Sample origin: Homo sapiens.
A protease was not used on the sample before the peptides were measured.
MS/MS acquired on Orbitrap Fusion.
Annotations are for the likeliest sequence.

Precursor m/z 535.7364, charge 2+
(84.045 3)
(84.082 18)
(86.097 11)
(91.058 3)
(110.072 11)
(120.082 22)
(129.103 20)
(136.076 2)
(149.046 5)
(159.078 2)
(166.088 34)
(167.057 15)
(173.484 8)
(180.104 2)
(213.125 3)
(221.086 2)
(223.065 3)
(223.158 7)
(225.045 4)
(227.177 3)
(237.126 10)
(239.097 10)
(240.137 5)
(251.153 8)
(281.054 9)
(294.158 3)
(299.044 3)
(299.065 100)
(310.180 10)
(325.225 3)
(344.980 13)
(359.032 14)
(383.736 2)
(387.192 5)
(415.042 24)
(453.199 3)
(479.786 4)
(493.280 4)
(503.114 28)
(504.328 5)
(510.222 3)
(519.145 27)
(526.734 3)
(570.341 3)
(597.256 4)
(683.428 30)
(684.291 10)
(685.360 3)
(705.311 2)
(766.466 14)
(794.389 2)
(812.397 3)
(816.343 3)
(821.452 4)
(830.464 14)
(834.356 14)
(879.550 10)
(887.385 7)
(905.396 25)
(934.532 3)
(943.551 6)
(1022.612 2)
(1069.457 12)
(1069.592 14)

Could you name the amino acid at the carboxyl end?
Phenylalanine [F].

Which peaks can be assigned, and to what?
  166.088 y1
  905.396 b10
  120.082 Imm-F
  834.356 b9
  237.126 y2
  684.291 y7
  887.385 b10-H2O
  387.192 b4
  240.137 b3-H2O
  597.256 y6
  84.045 Imm-E-H2O
  816.343 b9-H2O
  526.734 p-H2O 2+
  510.222 y5
  705.311 b8
  159.078 b2

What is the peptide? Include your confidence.
ASVESSSGEAF
ID confidence: 99%

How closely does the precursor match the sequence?
The computed m/z is 535.7355; the error is therefore +1.7 ppm.

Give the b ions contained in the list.
b2, b4, b8, b9 and b10.

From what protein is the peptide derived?
Alpha-2-HS-glycoprotein (AHSG, P12763, Bos taurus), residues 319 to 329.

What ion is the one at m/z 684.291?
At m/z 684.291: y7, corresponding to the last 7 residues (SSSGEAF), charge 1+.